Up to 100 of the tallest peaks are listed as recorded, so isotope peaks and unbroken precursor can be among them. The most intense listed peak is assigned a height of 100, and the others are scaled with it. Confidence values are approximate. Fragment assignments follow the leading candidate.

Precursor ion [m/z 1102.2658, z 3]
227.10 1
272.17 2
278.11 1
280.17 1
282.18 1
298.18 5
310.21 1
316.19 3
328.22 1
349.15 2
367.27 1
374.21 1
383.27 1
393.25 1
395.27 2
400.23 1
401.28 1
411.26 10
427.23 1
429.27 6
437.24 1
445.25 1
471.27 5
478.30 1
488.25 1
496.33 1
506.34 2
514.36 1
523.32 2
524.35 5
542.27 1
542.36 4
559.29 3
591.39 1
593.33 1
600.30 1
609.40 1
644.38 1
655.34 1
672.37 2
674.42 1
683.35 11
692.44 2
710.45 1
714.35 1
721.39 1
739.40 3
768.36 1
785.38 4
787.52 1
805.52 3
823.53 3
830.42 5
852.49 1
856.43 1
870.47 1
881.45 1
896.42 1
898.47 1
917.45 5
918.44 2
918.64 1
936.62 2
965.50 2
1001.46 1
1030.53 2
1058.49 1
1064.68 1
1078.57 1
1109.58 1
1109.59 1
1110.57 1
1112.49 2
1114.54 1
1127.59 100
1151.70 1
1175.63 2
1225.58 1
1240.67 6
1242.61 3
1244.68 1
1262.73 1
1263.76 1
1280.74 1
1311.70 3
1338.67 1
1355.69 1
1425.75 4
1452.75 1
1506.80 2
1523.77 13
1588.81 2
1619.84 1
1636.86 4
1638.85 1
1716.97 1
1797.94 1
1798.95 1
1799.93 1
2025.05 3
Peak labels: y2+ +PR at 272.17, y3+ +Q at 400.23, y4+ +A at 471.27, y6+ +PD at 683.35, y7+ +F at 830.42, y8+ +S at 917.45, y9+ +L at 1030.53, y10+ +P at 1127.59, y11+ +I at 1240.67, y12+ +A at 1311.70, y13+ +N at 1425.75, y14+ +Y at 1588.81, y18+ at 2025.05, b3+ +TIT at 316.19, b4+ +I at 429.27, b5+ +L at 542.36, b7+ +PA at 710.45, b8+ +L at 823.53, b9+ +I at 936.62, b10+ +Q at 1064.68, b11+ +S at 1151.70, b12+ +E at 1280.74, b16+ at 1716.97, y10-H2O+ at 1109.58, y10-NH3+ at 1110.57, b3-H2O+ at 298.18, b4-H2O+ at 411.26, b5-H2O+ at 524.35, b7-H2O+ at 692.44, b8-H2O+ at 805.52, b12-H2O+ at 1262.73, a4+ at 401.28, a5+ at 514.36, int(EP) at 227.10, int(YN) at 278.11, int(LPA) at 282.18, int(ITI-H2O) at 310.21, int(ITI) at 328.22, int(YNA) at 349.15, int(PIY) at 374.21, int(ILPA) at 395.27, int(PEPI) at 437.24, int(PLSF) at 445.25, int(PIYN) at 488.25, int(PALIQ) at 523.32, int(PIYNA) at 559.29, int(PEPIY) at 600.30, int(PIYNAI) at 672.37, int(PEPIYN) at 714.35
Candidate: TITILPALIQSEPEPIYNAIPLSFPDAQPR
Match probability: 99%
Could also be: none
Formula: C153H242N36O45 | Precursor error: +0.0 ppm | Explained intensity: 76% | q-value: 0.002 | Source protein: Complement component C9 (c9, B8A565) | Residues: 536-565 | Organism: Danio rerio

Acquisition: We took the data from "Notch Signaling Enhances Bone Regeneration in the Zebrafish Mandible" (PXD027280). The sample material stems from Danio rerio. The protease here was trypsin. The experiment used Q Exactive HF as its mass spectrometer. Note that fragments of known charge are reported as if singly charged.